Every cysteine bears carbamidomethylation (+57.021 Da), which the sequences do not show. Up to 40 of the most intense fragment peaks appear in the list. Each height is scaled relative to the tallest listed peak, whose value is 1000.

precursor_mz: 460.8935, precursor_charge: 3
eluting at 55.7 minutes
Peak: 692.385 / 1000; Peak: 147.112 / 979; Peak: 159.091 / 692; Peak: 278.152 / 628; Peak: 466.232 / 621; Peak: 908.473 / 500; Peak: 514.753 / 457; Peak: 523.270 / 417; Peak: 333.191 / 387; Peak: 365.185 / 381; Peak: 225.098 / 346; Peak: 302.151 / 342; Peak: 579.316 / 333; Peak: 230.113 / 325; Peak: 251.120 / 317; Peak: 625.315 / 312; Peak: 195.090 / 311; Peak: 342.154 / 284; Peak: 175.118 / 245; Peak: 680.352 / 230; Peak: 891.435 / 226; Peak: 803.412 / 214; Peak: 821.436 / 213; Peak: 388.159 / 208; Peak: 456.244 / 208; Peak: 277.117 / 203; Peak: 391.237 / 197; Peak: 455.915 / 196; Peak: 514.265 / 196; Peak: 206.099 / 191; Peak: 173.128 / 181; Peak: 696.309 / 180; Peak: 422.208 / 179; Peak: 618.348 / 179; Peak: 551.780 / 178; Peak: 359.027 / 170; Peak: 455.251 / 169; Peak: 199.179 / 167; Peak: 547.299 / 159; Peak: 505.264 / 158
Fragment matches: 147.112 = y1, 278.152 = y2, 365.185 = y3, 466.232 = y4, 579.316 = y5, 821.436 = y7, 908.473 = y8, 523.270 = y9 2+, 551.780 = y10 2+, 625.315 = y11 2+, 514.265 = y9-H2O 2+, 514.753 = y9-NH3 2+, 251.120 = a2, 225.098 = internal HS, 342.154 = internal FGH
Assignment: MFGHSEIITSMK, confident, 99%
Modifications: none | Monoisotopic mass: 1379.6577 Da | Error: +0.7 ppm | Share of listed intensity explained: 48% | Bonds covered: 10 of 11 | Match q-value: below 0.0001 | Protein's organism: Homo sapiens

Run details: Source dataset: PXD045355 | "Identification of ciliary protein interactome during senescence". Organism: Homo sapiens. Experimental condition: strain: RPTEC/TERT1; material: renal proximal tubular epithelial cells; genotype: APEX2 only; extract: streptavidin enrichment of biotinylated proteins. Enzyme: trypsin. Acquired on Q Exactive.